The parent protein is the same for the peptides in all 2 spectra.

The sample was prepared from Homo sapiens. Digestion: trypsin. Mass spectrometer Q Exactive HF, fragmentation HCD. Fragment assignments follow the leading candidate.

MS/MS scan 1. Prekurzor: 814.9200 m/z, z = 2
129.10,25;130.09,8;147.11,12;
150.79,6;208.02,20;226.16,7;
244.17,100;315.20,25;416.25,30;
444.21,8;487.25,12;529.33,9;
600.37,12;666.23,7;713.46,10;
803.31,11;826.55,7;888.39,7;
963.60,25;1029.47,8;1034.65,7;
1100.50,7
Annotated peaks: 129.10 y1-H2O, 130.09 y1-NH3, 147.11 y1, 226.16 y2-H2O, 244.17 y2, 315.20 y3, 416.25 y4, 444.21 b4, 529.33 y5, 600.37 y6, 666.23 b6, 713.46 y7, 803.31 b7, 826.55 y8, 963.60 y9, 1029.47 b9, 1034.65 y10, 1100.50 b10
Interpretation: DKEAC[+47.9847]AHLLAITAPK
Certainty: 85%
Runners-up: something unlisted, probability 15%

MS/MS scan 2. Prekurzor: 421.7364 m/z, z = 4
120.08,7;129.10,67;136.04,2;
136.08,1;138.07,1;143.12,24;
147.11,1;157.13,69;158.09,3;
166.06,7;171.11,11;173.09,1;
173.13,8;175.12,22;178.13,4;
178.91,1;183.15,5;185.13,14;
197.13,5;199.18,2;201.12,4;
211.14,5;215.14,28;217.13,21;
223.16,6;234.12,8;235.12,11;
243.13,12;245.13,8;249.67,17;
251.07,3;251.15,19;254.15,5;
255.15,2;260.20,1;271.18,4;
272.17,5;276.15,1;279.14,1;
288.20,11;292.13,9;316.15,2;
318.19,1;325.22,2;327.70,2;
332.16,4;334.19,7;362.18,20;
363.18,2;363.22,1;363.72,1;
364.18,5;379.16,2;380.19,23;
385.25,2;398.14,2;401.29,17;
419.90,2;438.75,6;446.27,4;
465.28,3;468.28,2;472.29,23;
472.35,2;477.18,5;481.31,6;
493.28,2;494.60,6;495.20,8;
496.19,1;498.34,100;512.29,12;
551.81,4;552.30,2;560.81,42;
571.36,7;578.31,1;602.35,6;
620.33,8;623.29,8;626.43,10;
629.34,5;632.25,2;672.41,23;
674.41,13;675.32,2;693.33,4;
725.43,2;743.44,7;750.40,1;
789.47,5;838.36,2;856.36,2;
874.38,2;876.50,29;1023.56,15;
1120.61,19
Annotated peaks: 120.08 F immonium, 157.13 a2, 158.09 y1-NH3, 175.12 y1, 183.15 int. PL-CO, 185.13 b2, 211.14 int. PL, 215.14 int. LE-CO, 223.16 int. LH-CO, 235.12 int. HP, 243.13 int. LE, 249.67 y4^2, 251.07 int. SM[+31.9898], 251.15 int. LH, 271.18 y2-NH3, 288.20 y2, 292.13 int. M[+31.9898]K, 362.18 int. ELH-H2O, 379.16 int. SM[+31.9898]K, 380.19 int. ELH, 398.14 int. FSM[+31.9898], 401.29 y3, 419.90 y10^3, 438.75 y7^2, 481.31 y4-NH3, 493.28 int. LELH, 498.34 y4, 512.29 y8^2, 551.81 y9-H2O^2, 552.30 y9-NH3^2, 560.81 y9^2, 620.33 y10-H2O^2, 626.43 y5, 629.34 y10^2, 750.40 y12^2, 789.47 y6, 876.50 y7, 1023.56 y8, 1120.61 y9
Interpretation: ALELHPFSM[+31.9898]KPLLR
Certainty: 90%

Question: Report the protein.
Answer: Sperm-associated antigen 1 (SPAG1, Q07617).

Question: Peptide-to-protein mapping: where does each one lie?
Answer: ALELHPFSMKPLLR (513-526), DKEACAHLLAITAPK (821-835).

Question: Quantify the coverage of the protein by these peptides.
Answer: In residues: 29 of 926, or 3%.